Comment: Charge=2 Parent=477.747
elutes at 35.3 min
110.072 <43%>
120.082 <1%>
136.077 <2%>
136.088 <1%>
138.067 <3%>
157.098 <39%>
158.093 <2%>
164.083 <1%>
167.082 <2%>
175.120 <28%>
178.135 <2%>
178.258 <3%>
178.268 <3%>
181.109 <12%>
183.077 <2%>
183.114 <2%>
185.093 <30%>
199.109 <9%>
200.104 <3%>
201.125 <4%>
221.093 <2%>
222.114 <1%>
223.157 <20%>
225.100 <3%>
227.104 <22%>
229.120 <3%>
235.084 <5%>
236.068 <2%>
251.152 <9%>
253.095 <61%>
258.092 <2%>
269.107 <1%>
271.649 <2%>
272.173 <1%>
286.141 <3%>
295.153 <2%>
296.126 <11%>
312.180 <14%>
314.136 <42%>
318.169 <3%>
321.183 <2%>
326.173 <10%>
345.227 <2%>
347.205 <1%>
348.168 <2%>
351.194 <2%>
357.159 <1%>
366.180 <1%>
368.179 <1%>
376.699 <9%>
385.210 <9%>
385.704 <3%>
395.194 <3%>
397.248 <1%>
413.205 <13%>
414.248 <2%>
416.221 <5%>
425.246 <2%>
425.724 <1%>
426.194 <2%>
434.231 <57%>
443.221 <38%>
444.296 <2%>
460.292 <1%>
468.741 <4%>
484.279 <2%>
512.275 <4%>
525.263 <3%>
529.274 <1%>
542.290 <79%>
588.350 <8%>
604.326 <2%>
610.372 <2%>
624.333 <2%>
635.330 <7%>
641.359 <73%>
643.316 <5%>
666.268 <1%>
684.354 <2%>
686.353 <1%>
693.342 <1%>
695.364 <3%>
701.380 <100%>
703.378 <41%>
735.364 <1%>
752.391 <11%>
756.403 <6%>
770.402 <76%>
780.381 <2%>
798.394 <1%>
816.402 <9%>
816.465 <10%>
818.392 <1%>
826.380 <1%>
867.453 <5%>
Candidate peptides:
1) SPEVVMHR: 99%
Calculated mass: 953.4753 Da | Intensity explained: 65% | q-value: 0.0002 | Protein: Regulator protein (RHE_CH00506, Q2KCW1) | Protein positions: 128-135
Assignments: y4 = 542.290 | y6 = 770.402 | y5 = 641.359 | y7++ = 434.231 | Imm-H = 110.072 | b3 = 314.136 | a2 = 157.098 | y3 = 443.221 | b2 = 185.093 | y1 = 175.120 | int PE = 227.104 | y2 = 312.180 | b4 = 413.205 | b3-H2O = 296.126 | y6-H2O = 752.391 | int PEV = 326.173 | y6-H2O++ = 376.699 | a4 = 385.210 | int PE-CO = 199.109 | y7 = 867.453 | b6 = 643.316 | precursor-H2O++ = 468.741 | int EV-CO = 201.125 | b5 = 512.275 | y6++ = 385.704 | y4-NH3 = 525.263 | a3 = 286.141 | int EV = 229.120 | b4-H2O = 395.194 | y2-NH3 = 295.153 | y1-NH3 = 158.093 | b7 = 780.381 | a5 = 484.279 | y5-NH3 = 624.333 | y3-NH3 = 426.194 | b2-H2O = 167.082 | y4++ = 271.649 | y5++ = 321.183 | int VMH = 368.179 | int MH = 269.107 | int PEVVMH = 693.342
Probably mixed in: HDPC[Carbamidomethyl]VGIR (2+), giving b2 = 253.095 | y3 = 345.227 | y4 = 444.296 | y5 = 604.326 | b6 = 666.268 | y6 = 701.380 | y7 = 816.402

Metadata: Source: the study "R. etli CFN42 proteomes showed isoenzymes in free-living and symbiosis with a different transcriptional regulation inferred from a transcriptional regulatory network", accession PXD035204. Taxon: Rhizobium etli CFN 42. Sample conditions: strain: CFN42; material: bacteroids from root nodules; setting: symbiosis with Phaseolus vulgaris; time: 18 days post-inoculation. The peptides come from proteins digested with trypsin. Acquired on LTQ with HCD.